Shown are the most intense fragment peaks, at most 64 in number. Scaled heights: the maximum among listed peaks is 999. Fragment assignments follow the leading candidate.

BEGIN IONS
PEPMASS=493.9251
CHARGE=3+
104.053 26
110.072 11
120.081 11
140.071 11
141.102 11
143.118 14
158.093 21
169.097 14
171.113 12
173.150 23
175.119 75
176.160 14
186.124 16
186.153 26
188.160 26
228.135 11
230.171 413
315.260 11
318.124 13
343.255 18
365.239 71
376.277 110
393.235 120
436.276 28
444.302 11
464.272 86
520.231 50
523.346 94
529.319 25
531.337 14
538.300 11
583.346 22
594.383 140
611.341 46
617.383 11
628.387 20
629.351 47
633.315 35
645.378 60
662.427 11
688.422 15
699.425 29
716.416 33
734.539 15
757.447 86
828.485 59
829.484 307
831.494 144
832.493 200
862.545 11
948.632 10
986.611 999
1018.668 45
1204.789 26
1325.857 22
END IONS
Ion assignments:
175.119  y1
520.231  y4
633.315  y5
343.255  b1
444.302  b2
531.337  b3
645.378  b4
716.416  b5
158.093  y1-NH3
318.124  y2-NH3
315.260  a1
617.383  a4
688.422  a5
104.053  imm M
230.171  tag ion
Likeliest peptide: [TMT6plex]-ITSNAMINAC[Carbamidomethyl]R, probability 0.90
Modifications: a TMT 6/10/11-plex tag on the N-terminus and carbamidomethylation on C10
Molecular formula: C57[13C]4H107N18[15N]O19S2
Precursor error: -0.1 ppm
Residues the ladder does not order: N8-C10

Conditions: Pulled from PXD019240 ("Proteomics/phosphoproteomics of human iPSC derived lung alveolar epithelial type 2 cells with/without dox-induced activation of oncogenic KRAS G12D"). Material from Homo sapiens was analysed. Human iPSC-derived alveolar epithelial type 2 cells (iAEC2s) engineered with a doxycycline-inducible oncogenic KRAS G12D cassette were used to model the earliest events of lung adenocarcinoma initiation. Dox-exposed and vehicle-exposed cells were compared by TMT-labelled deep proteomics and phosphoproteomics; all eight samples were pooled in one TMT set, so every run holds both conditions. Experimental condition: strain: iPSC line with NKX2-1 GFP and SFTPC tdTomato reporters; material: iPSC-derived alveolar epithelial type 2 cells; genotype: doxycycline-inducible KRAS G12D in AAVS1; extract: whole proteome; tmt mix: doxycycline vs vehicle. Cleaved with trypsin. Instrument used: Q Exactive HF-X. Note that fragments of known charge are reported as if singly charged.